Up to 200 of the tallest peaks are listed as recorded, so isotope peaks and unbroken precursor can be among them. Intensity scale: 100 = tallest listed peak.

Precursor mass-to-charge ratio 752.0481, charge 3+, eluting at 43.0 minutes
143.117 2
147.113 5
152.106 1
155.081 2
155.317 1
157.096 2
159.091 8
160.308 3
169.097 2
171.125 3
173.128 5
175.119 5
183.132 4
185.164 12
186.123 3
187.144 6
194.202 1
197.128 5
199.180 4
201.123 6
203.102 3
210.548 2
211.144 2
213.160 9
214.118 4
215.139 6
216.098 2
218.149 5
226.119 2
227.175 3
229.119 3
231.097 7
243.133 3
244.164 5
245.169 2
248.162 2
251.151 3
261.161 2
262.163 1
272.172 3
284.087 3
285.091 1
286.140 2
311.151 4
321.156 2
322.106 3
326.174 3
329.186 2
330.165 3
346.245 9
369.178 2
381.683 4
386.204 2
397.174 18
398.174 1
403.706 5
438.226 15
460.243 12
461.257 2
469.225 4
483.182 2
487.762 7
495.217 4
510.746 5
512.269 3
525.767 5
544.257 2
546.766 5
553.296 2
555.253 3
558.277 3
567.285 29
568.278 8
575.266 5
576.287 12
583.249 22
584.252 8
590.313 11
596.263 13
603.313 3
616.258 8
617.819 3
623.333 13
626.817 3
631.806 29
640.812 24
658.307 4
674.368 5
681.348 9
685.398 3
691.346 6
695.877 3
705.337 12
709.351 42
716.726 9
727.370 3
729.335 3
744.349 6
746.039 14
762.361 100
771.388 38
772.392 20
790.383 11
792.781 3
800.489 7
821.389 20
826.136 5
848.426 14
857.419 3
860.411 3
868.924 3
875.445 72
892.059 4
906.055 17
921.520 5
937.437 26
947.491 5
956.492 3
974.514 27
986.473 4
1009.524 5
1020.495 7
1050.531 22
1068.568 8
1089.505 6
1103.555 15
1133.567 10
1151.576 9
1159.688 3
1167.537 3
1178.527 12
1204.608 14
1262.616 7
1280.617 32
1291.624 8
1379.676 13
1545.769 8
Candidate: LTEDHIPMLTEVLGDEDKAK, 99%
Mass error: +1.2 ppm | Explained intensity: 61% | Backbone bonds with an ion: 15 of 19 | Precursor neutral mass: 2253.122 Da | Order not fixed by the main ion series: L1-T2, E3-H5, E16-D17
Ion assignments:
y1	147.11
internal-VL-28	185.16
a2	187.14
b2-18	197.13
y2-17	201.12
internal-TE-28	203.10
internal-IP	211.14
internal-VL	213.16
b2	215.14
y2	218.15
internal-EV	229.12
internal-TE	231.10
internal-HI	251.15
internal-LGD	286.14
b3-18	326.17
internal-TEV	330.17
y3	346.25
y7^2	381.68
b7^2	403.71
y8^2	438.23
b8^2	469.23
internal-TEDH	483.18
y9^2	487.76
internal-EDHI	495.22
b9^2	525.77
b10-18^2	567.29
b10^2	576.29
y5	590.31
b5	596.26
b11-18^2	631.81
b11^2	640.81
b12-18^2	681.35
b6-18	691.35
y6	705.34
b6	709.35
y7-18	744.35
precursor-18^3	746.04
y7	762.36
y8	875.45
b8	937.44
y9-18	956.49
y9	974.51
y18^2	1020.50
b9	1050.53
y10	1103.56
b10-18	1133.57
b10	1151.58
y11	1204.61
b11-18	1262.62
b11	1280.62
b12	1379.68
y14	1545.77

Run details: The sample was taken from Arabidopsis thaliana. Sample details: material: cell suspension culture; extract: GSrhino affinity purification, on-bead digest. Digestion enzyme: trypsin. Acquisition instrument: Q Exactive.